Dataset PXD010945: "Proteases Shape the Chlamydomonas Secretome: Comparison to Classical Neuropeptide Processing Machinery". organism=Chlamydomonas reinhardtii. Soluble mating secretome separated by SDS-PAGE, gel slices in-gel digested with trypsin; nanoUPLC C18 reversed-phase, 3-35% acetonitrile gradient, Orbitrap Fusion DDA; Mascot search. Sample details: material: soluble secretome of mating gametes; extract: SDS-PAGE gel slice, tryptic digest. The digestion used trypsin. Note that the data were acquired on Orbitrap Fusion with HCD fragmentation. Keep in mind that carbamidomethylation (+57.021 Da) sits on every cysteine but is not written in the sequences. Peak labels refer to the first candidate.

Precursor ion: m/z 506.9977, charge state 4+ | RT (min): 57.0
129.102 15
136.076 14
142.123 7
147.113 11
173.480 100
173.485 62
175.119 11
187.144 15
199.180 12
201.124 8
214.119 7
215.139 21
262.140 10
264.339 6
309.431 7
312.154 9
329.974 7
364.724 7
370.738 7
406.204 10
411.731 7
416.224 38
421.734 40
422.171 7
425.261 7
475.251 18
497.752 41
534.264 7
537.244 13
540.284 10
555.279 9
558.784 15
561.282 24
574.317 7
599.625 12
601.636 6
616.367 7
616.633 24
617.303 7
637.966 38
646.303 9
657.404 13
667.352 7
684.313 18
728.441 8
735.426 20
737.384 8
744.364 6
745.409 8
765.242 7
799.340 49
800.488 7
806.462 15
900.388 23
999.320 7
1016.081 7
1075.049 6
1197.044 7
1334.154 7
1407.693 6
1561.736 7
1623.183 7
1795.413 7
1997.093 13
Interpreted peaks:
m/z 175.119: y1 +R
m/z 416.224: y4 +PGS
m/z 657.404: y6 +IK
m/z 728.441: y7 +A
m/z 364.724: y7²⁺
m/z 561.282: y16³⁺
m/z 599.625: y17³⁺ +D
m/z 637.966: y18³⁺ +D
m/z 201.124: a2
Shortlist:
1. IDDPDHM(+15.99)SDLAAAIKPGSR: 90%
PTMs: oxidation on M7
Formula: C84H137N25O31S
Backbone bonds with an ion: 7 of 18
Organism: Chlamydomonas reinhardtii